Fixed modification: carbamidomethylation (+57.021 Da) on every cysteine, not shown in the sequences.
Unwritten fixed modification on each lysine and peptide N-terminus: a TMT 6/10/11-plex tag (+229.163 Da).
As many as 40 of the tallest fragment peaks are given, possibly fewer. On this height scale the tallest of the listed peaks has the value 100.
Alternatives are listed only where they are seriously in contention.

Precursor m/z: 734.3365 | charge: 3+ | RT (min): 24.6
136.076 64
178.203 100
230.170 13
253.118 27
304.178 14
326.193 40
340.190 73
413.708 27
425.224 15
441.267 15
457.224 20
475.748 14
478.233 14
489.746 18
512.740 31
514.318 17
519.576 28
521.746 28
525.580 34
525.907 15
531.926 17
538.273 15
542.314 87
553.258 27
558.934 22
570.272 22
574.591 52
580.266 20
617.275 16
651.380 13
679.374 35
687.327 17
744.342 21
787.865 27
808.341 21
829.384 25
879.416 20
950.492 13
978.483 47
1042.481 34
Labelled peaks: imm. Y = 136.076, cleaved tag = 230.170, y2 = 253.118, b5^2+ = 340.190, b6^2+ = 413.708, b3 = 441.267, b7^2+ = 457.224, b8-H2O^2+ = 512.740, a4 = 514.318, b8^2+ = 521.746, b4 = 542.314, b9^2+ = 570.272, y10^2+ = 580.266, a5 = 651.380, b5 = 679.374, b11^2+ = 687.327, b13^2+ = 787.865, b8-CH4SO = 978.483, b8 = 1042.481
Proposed peptides:
1. GPGTHM[Oxidation]SEPPHSNM[Oxidation]QVYA: firm
Chemical formula: C90[13C]4H142N25[15N]O31S2; Precursor error: -0.2 ppm; Backbone bonds with an ion: 10 of 17; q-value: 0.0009; Protein match: Neurogenic locus notch homolog protein 2 (Notch2, O35516); Position in protein: 2456-2473; Residues whose order the peaks leave open: G1-G3, P10-H11, S12-N13, M14-V16, Y17-A18

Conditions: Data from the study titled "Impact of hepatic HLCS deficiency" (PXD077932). The sample material stems from Mus musculus. Cleavage enzyme: trypsin. Spectra were acquired by HCD fragmentation; the instrument was Orbitrap Fusion Lumos.